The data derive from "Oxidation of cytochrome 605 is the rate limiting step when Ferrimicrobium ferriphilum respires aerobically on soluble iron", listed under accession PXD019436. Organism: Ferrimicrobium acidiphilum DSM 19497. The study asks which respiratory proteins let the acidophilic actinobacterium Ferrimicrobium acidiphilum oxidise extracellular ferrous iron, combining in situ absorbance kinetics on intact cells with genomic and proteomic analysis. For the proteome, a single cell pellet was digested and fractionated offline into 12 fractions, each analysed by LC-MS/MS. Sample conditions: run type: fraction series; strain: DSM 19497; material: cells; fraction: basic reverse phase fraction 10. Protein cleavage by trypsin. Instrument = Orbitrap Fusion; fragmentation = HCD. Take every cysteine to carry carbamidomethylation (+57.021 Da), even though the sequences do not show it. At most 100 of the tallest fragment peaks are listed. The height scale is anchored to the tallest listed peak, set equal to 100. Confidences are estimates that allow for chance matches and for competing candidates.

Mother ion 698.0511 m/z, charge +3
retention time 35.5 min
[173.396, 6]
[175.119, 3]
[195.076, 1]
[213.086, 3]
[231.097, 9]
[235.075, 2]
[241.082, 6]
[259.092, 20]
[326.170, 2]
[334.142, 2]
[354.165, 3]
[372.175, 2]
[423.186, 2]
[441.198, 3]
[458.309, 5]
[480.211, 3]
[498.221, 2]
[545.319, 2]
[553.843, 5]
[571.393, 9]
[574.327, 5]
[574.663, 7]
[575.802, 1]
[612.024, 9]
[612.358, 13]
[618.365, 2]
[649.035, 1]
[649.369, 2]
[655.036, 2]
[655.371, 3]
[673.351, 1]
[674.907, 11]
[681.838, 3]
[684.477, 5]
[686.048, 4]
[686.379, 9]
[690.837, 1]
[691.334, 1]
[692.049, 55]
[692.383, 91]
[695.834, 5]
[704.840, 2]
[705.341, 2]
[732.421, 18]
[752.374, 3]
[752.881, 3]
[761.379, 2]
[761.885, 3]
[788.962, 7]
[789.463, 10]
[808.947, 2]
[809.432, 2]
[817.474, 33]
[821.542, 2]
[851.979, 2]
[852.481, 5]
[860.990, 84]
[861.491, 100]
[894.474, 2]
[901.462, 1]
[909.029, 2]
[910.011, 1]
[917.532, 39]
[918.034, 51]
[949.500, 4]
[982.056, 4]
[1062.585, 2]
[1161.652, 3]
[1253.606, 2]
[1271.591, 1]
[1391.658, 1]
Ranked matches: {"EEISGLDLERQ[+0.9840]HLIGILR": "confident, 99%"}
Theoretical neutral mass: 2091.1324 Da | Precursor error: -0.5 ppm | Matched intensity: 90% | Backbone bonds with an ion: 14 of 17 | Source protein: Cell wall synthesis protein Wag31 (FEAC_18950, A0A0D8FTG4) | Protein's organism: Ferrimicrobium acidiphilum | Residues whose order the peaks leave open: R10-Q11, G15-L17
Ion assignments: y1 175.119; a2 231.097; b2-H2O 241.082; b2 259.092; b3-H2O 354.165; b3 372.175; b4-H2O 441.198; y4 458.309; b5-H2O 498.221; y9++ 553.843; y5 571.393; y15+++ 574.327; y15+++ iso1 574.663; y16+++ 612.024; y16+++ iso1 612.358; y10++ 618.365; y17+++ 655.036; y17+++ iso1 655.371; y11++ 674.907; y6 684.477; precursor-H2O+++ 692.049; precursor-NH3+++ 692.383; b12-H2O++ 695.834; b12++ 704.840; b12++ iso1 705.341; y12++ 732.421; b13-H2O++ 752.374; b13-H2O++ iso1 752.881; b13++ 761.379; b13++ iso1 761.885; y13++ 788.962; y13++ iso1 789.463; y14++ 817.474; y7 821.542; y15-H2O++ 851.979; y15-NH3++ 852.481; y15++ 860.990; y15++ iso1 861.491; y16++ 917.532; y16++ iso1 918.034; y17++ 982.056; b11-H2O 1253.606